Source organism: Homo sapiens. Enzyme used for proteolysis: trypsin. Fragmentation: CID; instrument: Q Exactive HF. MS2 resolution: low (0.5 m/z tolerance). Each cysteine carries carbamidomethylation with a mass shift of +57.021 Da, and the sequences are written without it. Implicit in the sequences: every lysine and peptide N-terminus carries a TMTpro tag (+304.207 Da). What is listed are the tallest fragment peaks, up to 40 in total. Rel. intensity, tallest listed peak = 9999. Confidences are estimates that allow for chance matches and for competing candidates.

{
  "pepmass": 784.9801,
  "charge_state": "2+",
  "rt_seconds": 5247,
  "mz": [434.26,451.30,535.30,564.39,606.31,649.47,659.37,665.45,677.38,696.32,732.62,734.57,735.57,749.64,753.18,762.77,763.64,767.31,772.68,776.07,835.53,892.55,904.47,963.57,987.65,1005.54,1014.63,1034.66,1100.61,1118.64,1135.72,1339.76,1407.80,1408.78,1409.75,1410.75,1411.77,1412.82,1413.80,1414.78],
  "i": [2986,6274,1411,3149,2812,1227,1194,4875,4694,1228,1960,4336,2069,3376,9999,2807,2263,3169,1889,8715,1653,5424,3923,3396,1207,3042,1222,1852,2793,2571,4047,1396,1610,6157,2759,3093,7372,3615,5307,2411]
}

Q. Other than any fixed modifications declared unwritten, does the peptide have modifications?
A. The answer is no.

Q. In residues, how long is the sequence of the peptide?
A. The peptide has 10 residues.

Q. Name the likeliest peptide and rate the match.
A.
#1 ETAAGGLTLK: high, 99%

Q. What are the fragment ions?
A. 451.30 [y1+]; 564.39 [y2+]; 665.45 [y3+]; 835.53 [y5+]; 892.55 [y6+]; 963.57 [y7+]; 1034.66 [y8+]; 1135.72 [y9+]; 434.26 [b1+]; 535.30 [b2+]; 606.31 [b3+]; 677.38 [b4+]; 904.47 [b7+]; 1005.54 [b8+]; 1118.64 [b9+]; 659.37 [b4-H2O+]; 987.65 [b8-H2O+]; 1100.61 [b9-H2O+]; 649.47 [a4+]; 776.07 [prec-H2O++]

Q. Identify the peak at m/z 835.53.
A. m/z 835.53 is labelled y5+, which refers to the last 5 residues (GLTLK), charge 1+.